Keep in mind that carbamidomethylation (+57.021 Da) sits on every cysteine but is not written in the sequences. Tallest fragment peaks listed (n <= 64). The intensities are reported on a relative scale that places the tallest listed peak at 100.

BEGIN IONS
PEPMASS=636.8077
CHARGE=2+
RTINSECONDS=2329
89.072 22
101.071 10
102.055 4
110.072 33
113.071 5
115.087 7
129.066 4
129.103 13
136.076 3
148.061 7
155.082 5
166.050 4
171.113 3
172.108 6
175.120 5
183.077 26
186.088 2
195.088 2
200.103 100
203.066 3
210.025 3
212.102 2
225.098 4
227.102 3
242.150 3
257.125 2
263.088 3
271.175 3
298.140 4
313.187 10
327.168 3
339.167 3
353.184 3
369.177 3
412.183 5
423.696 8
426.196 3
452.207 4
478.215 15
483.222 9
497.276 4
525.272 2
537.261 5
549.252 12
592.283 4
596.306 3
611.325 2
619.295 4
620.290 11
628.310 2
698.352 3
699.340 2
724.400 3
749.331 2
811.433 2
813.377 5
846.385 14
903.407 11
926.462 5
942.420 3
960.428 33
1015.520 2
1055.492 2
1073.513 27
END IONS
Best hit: AQLGGPEAAKSDE
Conf.: 0.99
Elemental formula: C52H85N15O22 | Precursor mass error: +1.2 ppm | Intensity explained: 67% | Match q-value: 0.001 | From protein: Heat shock protein beta-1 (HSPB1, P04792) | Organism: Homo sapiens | Precursor neutral mass: 1271.601 Da | Termini: one end was not made by the enzyme | Order not shown by the fragments: A1-Q2, K10-S11
Ion assignments:
b2: 200.103
y10: 960.428
y11: 1073.513
b2-17: 183.077
y4: 478.215
y8: 846.385
y5: 549.252
y9: 903.407
y6: 620.290
b3: 313.187
imm(Q): 101.071
y8^2: 423.696
y1: 148.061
a2: 172.108
y11^2: 537.261
int(GP): 155.082
imm(E): 102.055
y9^2: 452.207
y12-18^2: 592.283
int(PEAAK): 497.276
int(PEA): 298.140
y2: 263.088
int(SD): 203.066
b4-17: 353.184
int(LG): 171.113
int(PEAA): 369.177
y10-18: 942.420
int(PE): 227.102
int(QL): 242.150
int(AAK): 271.175
int(GGP): 212.102
y7: 749.331

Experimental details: The sample material stems from Homo sapiens. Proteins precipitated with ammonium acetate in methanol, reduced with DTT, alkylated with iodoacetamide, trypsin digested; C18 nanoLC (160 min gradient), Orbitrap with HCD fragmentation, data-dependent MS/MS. Recorded for this sample: material: reconstructed human epidermis. The peptides result from digestion with trypsin. The instrument in this experiment was Q Exactive HF.